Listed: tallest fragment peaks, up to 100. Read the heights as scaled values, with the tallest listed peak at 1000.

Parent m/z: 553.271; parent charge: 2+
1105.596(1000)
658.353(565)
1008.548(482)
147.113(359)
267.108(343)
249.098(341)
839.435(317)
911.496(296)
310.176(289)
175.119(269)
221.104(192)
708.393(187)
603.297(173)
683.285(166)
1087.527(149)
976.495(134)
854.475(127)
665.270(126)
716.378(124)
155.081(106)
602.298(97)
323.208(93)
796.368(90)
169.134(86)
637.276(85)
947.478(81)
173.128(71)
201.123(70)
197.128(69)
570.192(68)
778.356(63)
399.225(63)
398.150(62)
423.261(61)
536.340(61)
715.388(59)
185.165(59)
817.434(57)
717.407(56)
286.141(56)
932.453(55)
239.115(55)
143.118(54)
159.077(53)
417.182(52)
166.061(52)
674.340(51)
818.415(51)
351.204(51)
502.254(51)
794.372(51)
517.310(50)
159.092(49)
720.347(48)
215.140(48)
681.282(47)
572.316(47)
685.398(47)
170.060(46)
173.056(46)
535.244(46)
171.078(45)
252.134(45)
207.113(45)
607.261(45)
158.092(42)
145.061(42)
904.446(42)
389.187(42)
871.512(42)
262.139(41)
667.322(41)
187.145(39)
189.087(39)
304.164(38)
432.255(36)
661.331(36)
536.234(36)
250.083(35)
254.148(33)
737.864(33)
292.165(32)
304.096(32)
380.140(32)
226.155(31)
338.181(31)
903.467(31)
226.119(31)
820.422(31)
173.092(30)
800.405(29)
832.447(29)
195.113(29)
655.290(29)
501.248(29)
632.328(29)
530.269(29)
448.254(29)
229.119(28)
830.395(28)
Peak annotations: 147.113: y1, 310.176: y2, 423.261: y3, 536.340: y4, 708.393: y6, 839.435: y7, 976.495: y8, 267.108: b2, 398.150: b3, 570.192: b5, 683.285: b6, 796.368: b7, 292.165: y2-H2O, 249.098: b2-H2O, 380.140: b3-H2O, 665.270: b6-H2O, 778.356: b7-H2O, 239.115: a2, 655.290: a6, 286.141: internal GDI, 304.096: internal MGD, 399.225: internal GDIL, 417.182: internal MGDI
First choice: EHMGDILYK
Confidence in the match: almost certain
Competing matches: none
Molecular formula: C49H76N12O15S
Backbone bonds with an ion: 7 of 8
Source protein: V-type proton ATPase catalytic subunit A (ATP6V1A, P38606)
Taxon: Homo sapiens
Neutral mass: 1104.527 Da
Residues the ladder does not order: G4-D5

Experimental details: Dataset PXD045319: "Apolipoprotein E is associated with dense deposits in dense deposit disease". The biological material was derived from Homo sapiens. Sample details: material: laser-microdissected glomeruli (FFPE kidney biopsy); clinical group: dense deposit disease. The protease used was trypsin.